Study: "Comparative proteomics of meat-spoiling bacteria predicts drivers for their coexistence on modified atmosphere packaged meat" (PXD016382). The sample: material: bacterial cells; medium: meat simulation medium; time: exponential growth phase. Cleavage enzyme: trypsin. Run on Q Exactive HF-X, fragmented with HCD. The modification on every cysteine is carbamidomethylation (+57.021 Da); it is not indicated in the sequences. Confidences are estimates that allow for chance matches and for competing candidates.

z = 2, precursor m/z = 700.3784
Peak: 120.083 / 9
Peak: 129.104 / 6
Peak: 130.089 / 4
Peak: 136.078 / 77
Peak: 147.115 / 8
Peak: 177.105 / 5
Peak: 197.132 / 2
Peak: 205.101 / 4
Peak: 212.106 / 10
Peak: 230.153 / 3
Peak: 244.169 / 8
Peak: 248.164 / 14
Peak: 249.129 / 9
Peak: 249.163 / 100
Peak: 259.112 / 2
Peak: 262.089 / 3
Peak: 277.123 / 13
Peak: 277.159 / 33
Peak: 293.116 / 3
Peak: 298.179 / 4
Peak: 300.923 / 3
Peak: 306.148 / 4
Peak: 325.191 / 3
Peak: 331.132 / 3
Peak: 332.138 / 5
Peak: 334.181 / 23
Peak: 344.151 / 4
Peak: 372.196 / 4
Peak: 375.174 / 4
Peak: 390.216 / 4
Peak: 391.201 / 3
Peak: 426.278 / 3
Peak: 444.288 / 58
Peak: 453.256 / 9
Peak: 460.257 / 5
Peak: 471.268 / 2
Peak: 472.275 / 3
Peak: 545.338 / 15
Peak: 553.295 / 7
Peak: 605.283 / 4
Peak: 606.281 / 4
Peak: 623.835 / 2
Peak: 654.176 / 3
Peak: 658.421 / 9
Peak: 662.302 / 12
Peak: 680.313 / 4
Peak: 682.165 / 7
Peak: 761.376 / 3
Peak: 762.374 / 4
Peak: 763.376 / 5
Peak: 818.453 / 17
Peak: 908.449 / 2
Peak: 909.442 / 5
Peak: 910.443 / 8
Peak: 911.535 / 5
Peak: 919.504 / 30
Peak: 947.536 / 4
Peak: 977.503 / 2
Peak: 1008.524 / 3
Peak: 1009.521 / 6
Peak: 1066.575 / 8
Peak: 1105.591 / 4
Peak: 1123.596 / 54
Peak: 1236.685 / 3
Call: YLGFTCLTPVTK (99%)
PTMs: only the fixed ones
Calculated mass: 1398.7217 Da
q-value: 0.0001
Stretches of unproven order: P9-V10
Annotation:
ion	m/z
Imm-F	120.083
y1-H2O	129.104
y1-NH3	130.089
Imm-Y	136.078
y1	147.115
internal GF-CO	177.105
internal PV	197.132
internal GF	205.101
y2-H2O	230.153
y2	248.164
internal FT	249.129
a2	249.163
internal TC	262.089
b2	277.159
internal TPV	298.179
internal GFT	306.148
b3	334.181
internal TCL	375.174
y4-H2O	426.278
y4	444.288
y8^2	460.257
y5	545.338
y10-H2O^2	553.295
y6	658.421
y7	818.453
y8	919.504
y9	1066.575
y10-H2O	1105.591
y10	1123.596
y11	1236.685